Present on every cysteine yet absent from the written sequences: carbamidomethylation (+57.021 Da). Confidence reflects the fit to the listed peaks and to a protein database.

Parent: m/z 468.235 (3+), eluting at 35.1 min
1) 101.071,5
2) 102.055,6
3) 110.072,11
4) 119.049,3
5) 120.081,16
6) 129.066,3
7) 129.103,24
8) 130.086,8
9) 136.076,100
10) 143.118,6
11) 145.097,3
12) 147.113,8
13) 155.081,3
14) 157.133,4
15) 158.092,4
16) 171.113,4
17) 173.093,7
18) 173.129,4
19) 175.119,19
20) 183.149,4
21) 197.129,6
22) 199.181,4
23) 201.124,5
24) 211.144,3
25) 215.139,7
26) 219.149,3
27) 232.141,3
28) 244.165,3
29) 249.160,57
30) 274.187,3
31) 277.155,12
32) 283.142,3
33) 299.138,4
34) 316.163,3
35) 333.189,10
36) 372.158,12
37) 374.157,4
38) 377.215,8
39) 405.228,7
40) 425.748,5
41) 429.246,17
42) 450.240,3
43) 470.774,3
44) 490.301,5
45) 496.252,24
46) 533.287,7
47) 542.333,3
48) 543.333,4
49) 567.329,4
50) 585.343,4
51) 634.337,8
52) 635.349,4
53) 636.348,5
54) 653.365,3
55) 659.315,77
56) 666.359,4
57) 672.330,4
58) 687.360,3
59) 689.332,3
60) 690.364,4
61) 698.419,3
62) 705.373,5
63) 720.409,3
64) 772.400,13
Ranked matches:
1. KGSSWQNWPGGAK (60%)
2. GPQLEGADSKSWK (5%)
Another sequence also explains some of the peaks.
Labelled peaks, assuming the first:
y1+ 147.113
y5+ 429.246
y1-H2O+ 129.103
y1-NH3+ 130.086
y2-NH3+ 201.124
immonium Q 101.071

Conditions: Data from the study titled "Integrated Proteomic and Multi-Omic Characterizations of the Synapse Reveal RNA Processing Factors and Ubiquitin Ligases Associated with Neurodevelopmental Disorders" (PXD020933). Species listed for the study: Homo sapiens and Mus musculus. The sample: strain: hiPSC-derived induced neurons; material: induced neurons; time: 3 weeks; extract: postsynaptic density fraction. Digest: trypsin. Measured on Q Exactive (HCD).